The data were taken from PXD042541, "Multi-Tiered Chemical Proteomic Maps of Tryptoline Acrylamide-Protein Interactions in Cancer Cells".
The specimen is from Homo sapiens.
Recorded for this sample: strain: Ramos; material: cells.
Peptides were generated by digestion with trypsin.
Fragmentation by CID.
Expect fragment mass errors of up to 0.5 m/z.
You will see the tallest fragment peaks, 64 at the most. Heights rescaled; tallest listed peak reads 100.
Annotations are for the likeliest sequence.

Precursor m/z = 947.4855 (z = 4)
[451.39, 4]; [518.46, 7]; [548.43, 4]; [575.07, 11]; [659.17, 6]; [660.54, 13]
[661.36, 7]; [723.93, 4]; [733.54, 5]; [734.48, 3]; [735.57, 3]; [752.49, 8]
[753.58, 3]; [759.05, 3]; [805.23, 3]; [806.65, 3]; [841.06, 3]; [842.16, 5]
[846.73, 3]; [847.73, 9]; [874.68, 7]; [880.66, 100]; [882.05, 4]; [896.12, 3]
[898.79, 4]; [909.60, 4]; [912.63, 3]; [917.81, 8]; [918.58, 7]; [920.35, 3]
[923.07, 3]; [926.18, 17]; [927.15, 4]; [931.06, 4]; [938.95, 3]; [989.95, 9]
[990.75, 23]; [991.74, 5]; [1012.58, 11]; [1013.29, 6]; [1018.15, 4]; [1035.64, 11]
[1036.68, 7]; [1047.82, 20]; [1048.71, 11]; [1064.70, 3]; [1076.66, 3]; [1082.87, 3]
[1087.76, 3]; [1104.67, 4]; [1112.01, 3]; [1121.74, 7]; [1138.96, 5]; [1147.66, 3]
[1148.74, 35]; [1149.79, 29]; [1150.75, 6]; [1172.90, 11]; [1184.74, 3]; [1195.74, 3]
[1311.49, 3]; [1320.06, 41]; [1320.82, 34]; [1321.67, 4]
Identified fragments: 575.07 (b8++); 660.54 (y15+++); 752.49 (b5+); 753.58 (b5+ isotope); 989.95 (y15++); 1012.58 (y24+++); 1035.64 (b7+); 1036.68 (b7+ isotope); 1047.82 (y16++); 1148.74 (b8+); 1320.06 (y21++)
Best candidate: (tmtpro)-SVSSSPWLPQDGFDPSDYAEPMDAVVK(tmtpro)PR isolated at M+1
Estimated confidence: 75%
Other possibilities: (tmtpro)-SVSSSPWLPQ(deam)DGFDPSDYAEPMDAVVK(tmtpro)PR, 10%
Protein match: Rho GTPase-activating protein 35 (ARHGAP35, Q9NRY4) | Taxon: Homo sapiens | Observed mass: 3785.913 Da (M+1 peak)